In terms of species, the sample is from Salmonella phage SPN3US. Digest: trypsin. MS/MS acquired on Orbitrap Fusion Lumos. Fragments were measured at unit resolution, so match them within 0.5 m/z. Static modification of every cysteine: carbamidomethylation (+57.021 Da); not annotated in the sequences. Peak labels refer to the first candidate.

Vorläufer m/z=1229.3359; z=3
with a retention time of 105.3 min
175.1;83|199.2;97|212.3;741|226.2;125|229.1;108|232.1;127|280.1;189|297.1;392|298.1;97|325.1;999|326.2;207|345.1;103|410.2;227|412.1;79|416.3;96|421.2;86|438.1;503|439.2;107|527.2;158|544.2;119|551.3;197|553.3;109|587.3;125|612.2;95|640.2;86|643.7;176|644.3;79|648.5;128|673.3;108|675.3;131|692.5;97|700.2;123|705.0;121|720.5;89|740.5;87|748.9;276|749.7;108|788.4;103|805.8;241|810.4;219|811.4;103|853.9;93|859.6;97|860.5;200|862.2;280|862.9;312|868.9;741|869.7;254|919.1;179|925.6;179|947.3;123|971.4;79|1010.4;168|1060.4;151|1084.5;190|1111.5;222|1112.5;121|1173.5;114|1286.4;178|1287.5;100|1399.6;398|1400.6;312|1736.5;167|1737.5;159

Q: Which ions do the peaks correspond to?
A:
- 175.1: y1
- 229.1: b2
- 232.1: y2
- 345.1: y3
- 416.3: y4
- 527.2: y5-17
- 544.2: y5
- 587.3: b11(2+)
- 612.2: b6
- 643.7: b12(2+)
- 673.3: y6
- 700.2: b13(2+)
- 720.5: y13(2+)
- 748.9: b14(2+)
- 805.8: b15(2+)
- 810.4: y7 or b8
- 862.9: b16(2+)
- 868.9: y16(2+)
- 919.1: b17(2+)
- 925.6: y17(2+)
- 947.3: b9
- 1010.4: y9
- 1060.4: b10
- 1111.5: y10
- 1112.5: y10 isotope
- 1173.5: b11
- 1286.4: b12
- 1287.5: b12 isotope
- 1399.6: b13
- 1400.6: b13 isotope
- 1736.5: y16
- 1737.5: y16 isotope

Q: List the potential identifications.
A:
  DISPQAPTHILIIPNILIPTVNDVTAEHEQALGR [99%]

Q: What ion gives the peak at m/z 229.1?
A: The signal at m/z 229.1 is annotated b2: the first 2 residues (DI), charge 1+.